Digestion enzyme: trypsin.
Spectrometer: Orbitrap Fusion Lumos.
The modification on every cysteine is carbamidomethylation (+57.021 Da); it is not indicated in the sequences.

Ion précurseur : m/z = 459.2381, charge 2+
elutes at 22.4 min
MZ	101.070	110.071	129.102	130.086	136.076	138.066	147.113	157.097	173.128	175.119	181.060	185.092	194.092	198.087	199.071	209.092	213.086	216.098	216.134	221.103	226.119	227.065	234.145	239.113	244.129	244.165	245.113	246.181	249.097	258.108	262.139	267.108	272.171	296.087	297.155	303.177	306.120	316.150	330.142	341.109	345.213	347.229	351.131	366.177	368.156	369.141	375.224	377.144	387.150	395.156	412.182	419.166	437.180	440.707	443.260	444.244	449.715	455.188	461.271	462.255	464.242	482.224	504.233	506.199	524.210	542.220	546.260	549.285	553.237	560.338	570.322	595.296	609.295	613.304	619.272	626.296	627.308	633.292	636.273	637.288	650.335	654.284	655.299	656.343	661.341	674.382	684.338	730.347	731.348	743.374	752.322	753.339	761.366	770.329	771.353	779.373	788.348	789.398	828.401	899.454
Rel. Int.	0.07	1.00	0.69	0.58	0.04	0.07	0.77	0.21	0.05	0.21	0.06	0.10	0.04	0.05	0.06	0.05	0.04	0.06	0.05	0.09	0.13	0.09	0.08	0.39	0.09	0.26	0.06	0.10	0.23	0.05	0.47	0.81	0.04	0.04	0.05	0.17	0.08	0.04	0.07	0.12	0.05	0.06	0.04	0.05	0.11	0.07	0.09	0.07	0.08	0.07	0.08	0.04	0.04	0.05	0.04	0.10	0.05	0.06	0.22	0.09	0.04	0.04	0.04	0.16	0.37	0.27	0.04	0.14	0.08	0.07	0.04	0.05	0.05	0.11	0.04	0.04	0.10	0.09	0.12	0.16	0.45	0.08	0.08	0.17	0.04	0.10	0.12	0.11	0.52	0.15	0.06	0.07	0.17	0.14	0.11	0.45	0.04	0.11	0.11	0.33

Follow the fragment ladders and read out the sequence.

The neutral mass is 916.462 Da for the 2+ precursor at m/z 459.2381.

With water plus a proton (19.018) as the starting point, the y ladder from the C-terminus reads:
y1 147.113: +128.095 = K
y2 246.181: +99.068 = V
y3 347.229: +101.048 = T
y4 461.271: +114.042 = N
y5 560.338: +99.067 = V
y6 674.382: +114.044 = N
End of the y ladder to MH+: 243.09 = maybe D + Q, or E + N, or G + W; order not shown

Reading, N- to C-terminus: (243.09 Da)NVNTVK (unresolved stretches are given as masses).

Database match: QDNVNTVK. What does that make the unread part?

QD weighs 243.086, for the gap of 243.09.
Peptide mass: 916.461 Da (calculated).

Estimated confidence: 99%
Fragment annotation: {"y1+ +K": 147.113, "y2+ +V": 246.181, "y3+ +T": 347.229, "y4+ +N": 461.271, "y5+ +V": 560.338, "y6+ +N": 674.382, "y1-H2O+": 129.102, "y1-NH3+": 130.086, "y4-H2O+": 443.260, "y4-NH3+": 444.244, "b2-NH3+": 227.065, "b3-NH3+": 341.109, "b5-H2O+": 553.237, "b6-H2O+": 654.284, "a1+": 101.070, "a2+": 216.098, "a3+": 330.142}
Likely interfering peptide: HETSSLDK [z=2] - y2+ 262.139, b2+ 267.108, b3+ 368.156, y3+ 375.224, b4+ 455.188, y4+ 462.255, b5+ 542.220, y5+ 549.285, y6+ 650.335, b6+ 655.299, b7+ 770.329, y7+ 779.373